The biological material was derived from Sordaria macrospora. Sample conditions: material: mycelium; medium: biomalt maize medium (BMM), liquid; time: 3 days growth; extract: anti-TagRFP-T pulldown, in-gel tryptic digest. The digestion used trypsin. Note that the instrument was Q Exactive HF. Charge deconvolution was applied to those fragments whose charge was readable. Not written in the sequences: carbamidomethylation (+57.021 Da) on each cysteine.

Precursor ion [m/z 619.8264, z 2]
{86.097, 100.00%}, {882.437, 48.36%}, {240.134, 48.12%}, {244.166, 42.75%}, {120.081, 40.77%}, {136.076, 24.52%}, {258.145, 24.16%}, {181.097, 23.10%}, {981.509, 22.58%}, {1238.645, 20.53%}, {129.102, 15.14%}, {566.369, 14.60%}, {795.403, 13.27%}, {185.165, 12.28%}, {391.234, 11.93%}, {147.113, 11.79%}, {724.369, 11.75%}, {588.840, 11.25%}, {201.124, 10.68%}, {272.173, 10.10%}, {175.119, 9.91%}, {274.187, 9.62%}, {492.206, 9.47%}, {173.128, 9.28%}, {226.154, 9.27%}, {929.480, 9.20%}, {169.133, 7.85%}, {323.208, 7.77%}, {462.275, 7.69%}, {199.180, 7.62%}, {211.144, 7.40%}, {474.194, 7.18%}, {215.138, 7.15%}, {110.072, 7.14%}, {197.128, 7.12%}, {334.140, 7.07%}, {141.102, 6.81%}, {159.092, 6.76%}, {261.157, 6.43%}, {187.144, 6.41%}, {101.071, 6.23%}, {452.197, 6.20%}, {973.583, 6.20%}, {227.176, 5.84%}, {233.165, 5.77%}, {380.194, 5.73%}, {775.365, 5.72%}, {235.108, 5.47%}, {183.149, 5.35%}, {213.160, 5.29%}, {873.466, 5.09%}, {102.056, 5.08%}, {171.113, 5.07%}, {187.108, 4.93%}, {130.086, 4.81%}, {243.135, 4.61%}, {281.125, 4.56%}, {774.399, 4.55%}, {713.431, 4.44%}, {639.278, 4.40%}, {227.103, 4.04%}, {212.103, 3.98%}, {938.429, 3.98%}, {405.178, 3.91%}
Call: GSIVSAFDAFPK (0.99)
Calculated monoisotopic mass: 1237.6343 Da
Explained intensity: 61%
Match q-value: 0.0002
Taxon: Sordaria macrospora
Observed mass: 1237.638 Da
Order not shown by the fragments: G1-I3, F7-D8
Ions assigned:
147.113 → y1
244.166 → y2
391.234 → y3
462.275 → y4
724.369 → y6
795.403 → y7
882.437 → y8
981.509 → y9
258.145 → b3
129.102 → y1-H2O
130.086 → y1-NH3
226.154 → y2-H2O
240.134 → b3-H2O
1238.645 → p
173.128 → int. SI-CO
185.165 → int. IV-CO
187.108 → int. VS
201.124 → int. SI
213.160 → int. IV
334.140 → int. AFD
405.178 → int. AFDA
86.097 → immonium L/I
120.081 → immonium F